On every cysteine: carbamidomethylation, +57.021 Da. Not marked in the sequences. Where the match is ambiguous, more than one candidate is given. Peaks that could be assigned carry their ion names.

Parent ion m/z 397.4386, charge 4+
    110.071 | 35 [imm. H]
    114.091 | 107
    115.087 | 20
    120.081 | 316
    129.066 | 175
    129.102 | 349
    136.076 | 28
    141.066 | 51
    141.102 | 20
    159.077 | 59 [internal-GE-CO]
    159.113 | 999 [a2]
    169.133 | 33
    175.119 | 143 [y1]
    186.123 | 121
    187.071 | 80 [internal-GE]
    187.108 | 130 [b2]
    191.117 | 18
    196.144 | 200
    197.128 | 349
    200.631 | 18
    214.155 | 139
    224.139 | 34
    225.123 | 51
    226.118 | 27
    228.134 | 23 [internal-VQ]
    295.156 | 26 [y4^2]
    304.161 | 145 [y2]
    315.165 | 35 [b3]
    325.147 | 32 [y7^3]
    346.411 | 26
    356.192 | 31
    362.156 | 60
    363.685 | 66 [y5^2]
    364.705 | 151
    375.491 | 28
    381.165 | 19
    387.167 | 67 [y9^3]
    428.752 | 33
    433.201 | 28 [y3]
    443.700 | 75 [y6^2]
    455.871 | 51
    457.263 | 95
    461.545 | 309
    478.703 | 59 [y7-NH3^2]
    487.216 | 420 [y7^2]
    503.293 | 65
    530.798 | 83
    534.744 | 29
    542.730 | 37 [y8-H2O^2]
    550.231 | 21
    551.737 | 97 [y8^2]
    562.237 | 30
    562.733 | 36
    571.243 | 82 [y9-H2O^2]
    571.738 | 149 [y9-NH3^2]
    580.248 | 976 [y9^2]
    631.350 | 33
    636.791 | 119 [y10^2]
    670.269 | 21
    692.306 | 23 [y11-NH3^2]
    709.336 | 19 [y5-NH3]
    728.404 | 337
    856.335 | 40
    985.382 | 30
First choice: SVQIGESCHREER
Certainty: secure
Modified residues: only the fixed ones | Elemental formula: C62H103N23O24S | Error: -0.9 ppm | Bonds covered: 11 of 12 | Order not shown by the fragments: S1-V2

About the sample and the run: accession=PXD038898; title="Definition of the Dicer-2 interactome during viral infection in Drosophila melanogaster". The sample was taken from Drosophila melanogaster. Conditions of this sample: material: whole adult flies; extract: anti-GFP immunoprecipitate. The digesting enzyme was trypsin. The data come from Q Exactive.